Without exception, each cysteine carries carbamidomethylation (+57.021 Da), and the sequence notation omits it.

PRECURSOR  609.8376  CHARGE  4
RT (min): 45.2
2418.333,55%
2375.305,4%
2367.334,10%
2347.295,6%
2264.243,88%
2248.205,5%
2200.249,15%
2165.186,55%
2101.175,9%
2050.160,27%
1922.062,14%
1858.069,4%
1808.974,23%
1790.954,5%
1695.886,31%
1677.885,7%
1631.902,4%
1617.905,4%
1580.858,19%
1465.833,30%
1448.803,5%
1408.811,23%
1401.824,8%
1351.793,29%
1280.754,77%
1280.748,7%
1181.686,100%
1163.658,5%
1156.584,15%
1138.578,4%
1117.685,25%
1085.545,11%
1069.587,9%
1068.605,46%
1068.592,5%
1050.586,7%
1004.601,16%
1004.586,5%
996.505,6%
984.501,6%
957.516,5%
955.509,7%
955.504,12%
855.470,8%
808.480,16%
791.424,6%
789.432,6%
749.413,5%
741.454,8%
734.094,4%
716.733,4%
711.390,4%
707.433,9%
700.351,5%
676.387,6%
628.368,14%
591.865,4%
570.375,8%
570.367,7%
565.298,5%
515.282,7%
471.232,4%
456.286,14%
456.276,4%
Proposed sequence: ATVDKILDDGGAVILM(+15.99)THLGRPK [99%]
Modifications: oxidation on M16 | Elemental formula: C106H182N30O33S | Calculated monoisotopic mass: 2435.3206 Da | Error: +0.3 ppm | Protein match: Phosphoglycerate kinase (pgk, A0A3M7LE31) | Position in protein: 41-63 | Species: Chryseobacterium nematophagum | Residues whose order the peaks leave open: A1-T2, L19-K23
What each peak is:
b5 515.282
y5 570.375
b6 628.368
y6 707.433
b7 741.454
y7 808.480
y8 955.509
y9-CH4SO 1004.601
y9-H2O 1050.586
y9 1068.592
b11 1085.545
y10-CH4SO 1117.685
b12-H2O 1138.578
b12 1156.584
y10 1181.686
y11 1280.748
y12 1351.793
y13 1408.811
y14-NH3 1448.803
y14 1465.833
y15 1580.858
y16-H2O 1677.885
y16 1695.886
y17-H2O 1790.954
y17 1808.974
y18-CH4SO 1858.069
y18 1922.062
y19 2050.160
y20-CH4SO 2101.175
y20 2165.186
y21-CH4SO 2200.249
y21 2264.243
y22-H2O 2347.295

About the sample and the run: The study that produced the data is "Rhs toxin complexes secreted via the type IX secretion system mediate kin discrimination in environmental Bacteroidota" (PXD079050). Derived from Chryseobacterium nematophagum. Conditions of this sample: material: culture supernatant (secreted proteins); time: overnight culture; extract: TCA precipitation. Enzyme used for proteolysis: trypsin. Acquisition was done on timsTOF HT.